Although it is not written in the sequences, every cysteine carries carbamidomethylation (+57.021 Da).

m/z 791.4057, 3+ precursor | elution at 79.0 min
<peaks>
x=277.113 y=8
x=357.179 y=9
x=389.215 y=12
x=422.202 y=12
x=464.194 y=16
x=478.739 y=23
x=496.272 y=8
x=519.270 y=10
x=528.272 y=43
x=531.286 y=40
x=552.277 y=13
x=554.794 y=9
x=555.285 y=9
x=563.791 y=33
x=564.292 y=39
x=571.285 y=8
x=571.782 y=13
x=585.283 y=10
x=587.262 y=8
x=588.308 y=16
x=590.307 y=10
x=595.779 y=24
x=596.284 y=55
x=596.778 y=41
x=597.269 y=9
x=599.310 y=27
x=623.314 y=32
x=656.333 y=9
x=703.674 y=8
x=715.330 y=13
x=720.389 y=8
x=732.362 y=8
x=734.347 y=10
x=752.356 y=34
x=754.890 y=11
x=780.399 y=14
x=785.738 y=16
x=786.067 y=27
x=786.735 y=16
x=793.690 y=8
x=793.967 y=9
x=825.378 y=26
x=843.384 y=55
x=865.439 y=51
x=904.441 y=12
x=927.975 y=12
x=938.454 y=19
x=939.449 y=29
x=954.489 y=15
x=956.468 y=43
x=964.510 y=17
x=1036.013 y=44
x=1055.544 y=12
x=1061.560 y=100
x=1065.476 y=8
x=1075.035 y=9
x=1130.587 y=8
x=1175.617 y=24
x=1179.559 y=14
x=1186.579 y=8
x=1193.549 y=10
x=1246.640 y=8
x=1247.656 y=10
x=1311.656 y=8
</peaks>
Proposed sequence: QQTLEDQIVAANPVLEAYGNAK
How sure: 99%
Modifications: none; Chemical formula: C103H166N28O36; Theoretical neutral mass: 2371.2020 Da; Mass error: -2.8 ppm; Backbone bonds with an ion: 13 of 21; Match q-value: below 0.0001; Observed mass: 2371.195 Da; Stretches of unproven order: Q1-D6, G19-K22
What each peak is: 357.18 (int. DQI) | 389.22 (y_4) | 531.29 (y_10^2+) | 552.28 (y_5) | 588.31 (y_11^2+) | 623.31 (y_6) | 715.33 (b_6) | 734.35 (y_7-H2O) | 752.36 (y_7) | 785.74 (parent-NH3^3+) | 786.07 (parent-NH3^3+ 13C) | 825.38 (b_7-H2O) | 843.38 (b_7) | 865.44 (y_8) | 938.45 (b_8-H2O) | 939.45 (b_8-NH3) | 956.47 (b_8) | 964.51 (y_9) | 1055.54 (b_9) | 1061.56 (y_10) | 1175.62 (y_11) | 1246.64 (y_12) | 1311.66 (b_12)

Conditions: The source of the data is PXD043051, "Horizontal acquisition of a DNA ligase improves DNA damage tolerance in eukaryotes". The sample analysed here came from Adineta vaga. Recorded for this sample: material: whole animal soluble protein extract. Enzyme: trypsin. Data acquired on timsTOF Pro.